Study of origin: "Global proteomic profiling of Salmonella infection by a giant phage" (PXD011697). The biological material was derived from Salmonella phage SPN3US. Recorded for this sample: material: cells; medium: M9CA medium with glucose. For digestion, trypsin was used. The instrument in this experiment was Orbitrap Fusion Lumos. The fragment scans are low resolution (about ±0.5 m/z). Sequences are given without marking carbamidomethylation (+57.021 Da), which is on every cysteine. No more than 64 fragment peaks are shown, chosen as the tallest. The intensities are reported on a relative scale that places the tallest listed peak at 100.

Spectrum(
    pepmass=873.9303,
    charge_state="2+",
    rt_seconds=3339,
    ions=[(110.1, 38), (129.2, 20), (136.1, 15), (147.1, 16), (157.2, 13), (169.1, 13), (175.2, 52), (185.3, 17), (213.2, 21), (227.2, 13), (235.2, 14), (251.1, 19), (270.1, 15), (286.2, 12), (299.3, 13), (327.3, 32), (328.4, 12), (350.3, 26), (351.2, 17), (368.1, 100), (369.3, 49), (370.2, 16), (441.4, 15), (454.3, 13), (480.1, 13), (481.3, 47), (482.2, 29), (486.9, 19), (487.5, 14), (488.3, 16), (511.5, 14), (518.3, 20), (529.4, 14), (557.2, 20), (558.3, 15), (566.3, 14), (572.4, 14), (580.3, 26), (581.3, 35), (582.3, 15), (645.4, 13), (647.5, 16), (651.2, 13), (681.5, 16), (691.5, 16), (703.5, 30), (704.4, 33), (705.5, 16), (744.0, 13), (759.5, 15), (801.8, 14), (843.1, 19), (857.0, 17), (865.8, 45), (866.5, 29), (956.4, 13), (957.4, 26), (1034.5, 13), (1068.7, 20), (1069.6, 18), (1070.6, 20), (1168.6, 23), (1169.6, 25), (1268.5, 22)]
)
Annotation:
110.1,imm H
136.1,imm Y
157.2,y1-H2O+
175.2,y1+
213.2,b2-H2O+
350.3,b3-H2O+
368.1,b3+
481.3,b4+
566.3,y4+
580.3,b5+
703.5,y5+
1068.7,y8+
Candidate: DDHLVVLHDHYLDR (confident)
Formula: C77H115N23O24 | Mass error: -1.4 ppm | Backbone bonds with an ion: 7 of 13 | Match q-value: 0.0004 | Measured neutral mass: 1745.846 Da | Order not shown by the fragments: D1-H3, L7-D9, Y11-D13